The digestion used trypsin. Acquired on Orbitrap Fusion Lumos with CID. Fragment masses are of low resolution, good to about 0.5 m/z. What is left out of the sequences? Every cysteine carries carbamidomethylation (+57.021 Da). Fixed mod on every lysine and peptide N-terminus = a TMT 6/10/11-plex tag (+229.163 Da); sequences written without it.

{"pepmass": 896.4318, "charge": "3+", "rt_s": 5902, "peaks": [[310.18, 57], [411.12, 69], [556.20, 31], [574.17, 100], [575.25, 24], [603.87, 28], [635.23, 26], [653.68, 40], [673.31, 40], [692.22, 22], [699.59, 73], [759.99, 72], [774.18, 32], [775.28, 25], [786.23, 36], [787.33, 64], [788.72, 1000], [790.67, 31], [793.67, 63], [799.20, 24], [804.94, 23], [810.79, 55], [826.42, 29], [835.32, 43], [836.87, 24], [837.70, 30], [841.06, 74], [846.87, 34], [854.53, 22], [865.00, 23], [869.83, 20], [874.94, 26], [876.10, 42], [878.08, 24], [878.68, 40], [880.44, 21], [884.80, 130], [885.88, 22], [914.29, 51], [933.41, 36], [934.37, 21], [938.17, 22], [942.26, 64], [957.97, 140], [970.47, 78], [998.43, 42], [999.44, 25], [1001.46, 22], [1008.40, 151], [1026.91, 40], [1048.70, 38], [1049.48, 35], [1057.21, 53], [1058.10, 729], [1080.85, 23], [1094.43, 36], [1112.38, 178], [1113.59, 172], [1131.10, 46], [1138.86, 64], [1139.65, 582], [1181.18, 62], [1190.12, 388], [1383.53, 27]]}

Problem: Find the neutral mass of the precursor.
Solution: 2686.274 Da, i.e. (m/z − 1.00728) × 3.

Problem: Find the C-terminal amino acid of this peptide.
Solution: The residue is methionine (M).

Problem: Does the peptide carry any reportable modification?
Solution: Modifications to report: none.

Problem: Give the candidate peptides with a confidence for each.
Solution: AADWLFSADVNRPPGSTVYTCM
Reliability: 0.99

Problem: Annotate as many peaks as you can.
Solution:
310.18 → y2
411.12 → y3
556.20 → y4-18
574.17 → y4
575.25 → y4 isotope
774.18 → y6
788.72 → b12^2
836.87 → b13^2
878.08 → y16^2
933.41 → b6
934.37 → b6 isotope
957.97 → b16^2
1008.40 → y18^2 or b17^2
1094.43 → y10-18
1112.38 → y10

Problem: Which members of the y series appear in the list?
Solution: y2, y3, y4, y6, y10 and y16.

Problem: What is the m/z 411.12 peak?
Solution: m/z 411.12 corresponds to y3, i.e. the last 3 residues (TCM), charge 1+.

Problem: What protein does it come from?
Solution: Sarcosine dehydrogenase, mitochondrial (Sardh, Q99LB7), residues 590 to 611.

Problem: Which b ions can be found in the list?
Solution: b6, b12, b13 and b16.